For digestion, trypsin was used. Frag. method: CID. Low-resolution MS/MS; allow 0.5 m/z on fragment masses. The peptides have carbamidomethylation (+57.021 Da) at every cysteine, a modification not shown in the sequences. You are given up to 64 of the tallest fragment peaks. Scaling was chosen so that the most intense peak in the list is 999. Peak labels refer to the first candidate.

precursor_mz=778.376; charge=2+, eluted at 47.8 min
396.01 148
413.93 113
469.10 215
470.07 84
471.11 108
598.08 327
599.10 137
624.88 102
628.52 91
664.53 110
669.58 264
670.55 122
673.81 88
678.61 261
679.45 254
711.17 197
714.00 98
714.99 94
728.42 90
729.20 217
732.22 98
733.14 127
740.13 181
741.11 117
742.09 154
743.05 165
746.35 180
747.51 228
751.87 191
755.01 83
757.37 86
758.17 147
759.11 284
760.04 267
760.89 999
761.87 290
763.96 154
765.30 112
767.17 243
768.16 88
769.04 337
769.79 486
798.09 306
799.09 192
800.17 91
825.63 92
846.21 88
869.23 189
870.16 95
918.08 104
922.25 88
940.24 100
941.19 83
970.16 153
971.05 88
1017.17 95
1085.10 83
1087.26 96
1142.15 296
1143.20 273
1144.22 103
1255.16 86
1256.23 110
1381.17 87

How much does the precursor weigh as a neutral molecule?
The calculation (m/z − 1.00728) × 2 returns 1554.737 Da.

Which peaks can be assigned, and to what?
469.10  y(3)
598.08  y(4)
711.17  y(5)
798.09  y(6)
869.23  y(7)
970.16  y(8)
413.93  b(4)
471.11  b(5)
758.17  b(8)
396.01  b(4)-H2O
740.13  b(8)-H2O
940.24  b(10)-H2O
769.04  parent-H2O²⁺
470.07  y(3) 13C
599.10  y(4) 13C
799.09  y(6) 13C
870.16  y(7) 13C
971.05  y(8) 13C

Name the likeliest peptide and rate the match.
AQTLGDTASLEFM[+15.9949]R
Confidence: 99%
Lower-ranked matches: none in contention

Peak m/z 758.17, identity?
m/z 758.17, ion b(8), the first 8 residues (AQTLGDTA), charge 1+.

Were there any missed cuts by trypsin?
Count: 0.